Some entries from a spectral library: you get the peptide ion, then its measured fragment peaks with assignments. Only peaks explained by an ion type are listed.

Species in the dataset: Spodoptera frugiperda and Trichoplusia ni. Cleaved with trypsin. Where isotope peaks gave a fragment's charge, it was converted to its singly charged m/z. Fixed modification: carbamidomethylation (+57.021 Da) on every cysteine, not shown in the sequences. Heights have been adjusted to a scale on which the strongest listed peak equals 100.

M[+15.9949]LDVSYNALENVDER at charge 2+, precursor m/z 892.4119
158.09[4%] = y1-NH3+;
175.12[6%] = y1+;
233.13[26%] = a2+;
261.13[35%] = b2+;
304.16[32%] = y2+;
312.16[8%] = b3-CH4SO+;
376.15[38%] = b3+;
419.19[4%] = y3+;
632.30[7%] = y5+;
761.35[9%] = y6+;
874.42[26%] = y7+;
1059.52[42%] = y9+;
1222.57[38%] = y10+;
1292.58[5%] = y11-NH3+;
1309.60[100%] = y11+;
1408.67[30%] = y12+;
1523.70[25%] = y13+
Probability: 99%

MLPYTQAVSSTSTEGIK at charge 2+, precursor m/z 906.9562
130.09[4%] = y1-NH3+;
147.11[8%] = y1+;
217.14[35%] = a2+;
233.13[60%] = PY-CO internal;
245.13[6%] = b2+;
261.12[43%] = PY internal;
301.15[7%] = TQA internal;
317.22[17%] = y3+;
344.16[8%] = PYT-H2O internal;
362.17[24%] = PYT internal;
490.23[8%] = PYTQ internal;
561.27[10%] = PYTQA internal;
634.34[8%] = y6+;
775.89[8%] = y15-H2O++;
784.90[8%] = y15++;
822.43[27%] = y8+;
909.46[100%] = y9+;
1008.52[42%] = y10+;
1079.55[65%] = y11+;
1207.61[20%] = y12+;
1308.66[75%] = y13+
Probability: 99%

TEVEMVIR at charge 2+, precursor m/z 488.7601
175.12[9%] = y1+;
201.12[2%] = EV-CO internal;
203.10[39%] = a2+;
213.09[2%] = b2-H2O+;
229.12[5%] = EV internal;
231.10[41%] = b2+;
271.18[2%] = y2-NH3+;
288.20[5%] = y2+;
330.17[2%] = b3+;
360.16[2%] = VEM internal;
387.27[8%] = y3+;
518.31[27%] = y4+;
629.34[4%] = y5-H2O+;
647.35[48%] = y5+;
746.42[100%] = y6+;
875.46[5%] = y7+
Probability: 99%

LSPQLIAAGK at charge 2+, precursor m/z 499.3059
129.10[3%] = y1-H2O+;
147.11[3%] = y1+;
173.13[10%] = a2+;
198.12[3%] = PQ-CO internal;
201.12[7%] = b2+;
204.13[4%] = y2+;
226.12[13%] = PQ internal;
275.17[3%] = y3+;
339.20[7%] = PQL internal;
346.21[9%] = y4+;
442.77[3%] = y9++;
452.28[2%] = PQLI internal;
459.29[8%] = y5+;
572.38[22%] = y6+;
683.41[4%] = y7-NH3+;
700.44[14%] = y7+;
780.46[8%] = y8-NH3+;
797.49[100%] = y8+;
884.52[4%] = y9+
Probability: 99%

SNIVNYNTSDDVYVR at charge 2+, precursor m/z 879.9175
175.12[6%] = y1+;
202.08[73%] = b2+;
315.17[40%] = b3+;
651.34[8%] = y5+;
853.41[11%] = y7+;
1068.49[24%] = y9+;
1231.56[29%] = y10+;
1345.60[100%] = y11+
Probability: 99%